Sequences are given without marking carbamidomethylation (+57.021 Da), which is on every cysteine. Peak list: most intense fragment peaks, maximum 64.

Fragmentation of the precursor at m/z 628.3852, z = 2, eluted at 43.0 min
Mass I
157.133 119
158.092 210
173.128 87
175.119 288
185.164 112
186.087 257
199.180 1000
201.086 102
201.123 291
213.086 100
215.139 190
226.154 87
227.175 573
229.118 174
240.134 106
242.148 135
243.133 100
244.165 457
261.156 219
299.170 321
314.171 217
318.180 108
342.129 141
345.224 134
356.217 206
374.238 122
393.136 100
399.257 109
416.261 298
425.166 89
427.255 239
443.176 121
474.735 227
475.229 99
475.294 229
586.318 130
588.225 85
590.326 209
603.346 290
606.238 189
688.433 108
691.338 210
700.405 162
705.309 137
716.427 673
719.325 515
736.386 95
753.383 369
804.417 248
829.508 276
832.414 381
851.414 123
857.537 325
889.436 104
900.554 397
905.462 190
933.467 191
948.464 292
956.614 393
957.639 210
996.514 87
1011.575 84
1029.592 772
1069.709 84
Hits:
1. LLEAIIQTLGGK (prob. 99%)
Modified residues: none
Calculated mass: 1254.7547 Da
Explained intensity: 36%
Residues the ladder does not order: Q7-T8, G10-K12
Marked peaks:
199.180 a2
227.175 b2
261.156 y3
314.171 int LEA
356.217 b3
374.238 y4
399.257 a4
427.255 b4
586.318 y6-NH3
603.346 y6
716.427 y7
829.508 y8
900.554 y9
1011.575 y10-H2O
1029.592 y10

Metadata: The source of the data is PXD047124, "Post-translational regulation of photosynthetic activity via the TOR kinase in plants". The analysed material came from Nicotiana benthamiana. The sample: material: leaf; treatment: biotin labelling; extract: streptavidin enrichment of biotinylated proteins. Digestion: trypsin. MS/MS on Q Exactive, fragmentation by HCD.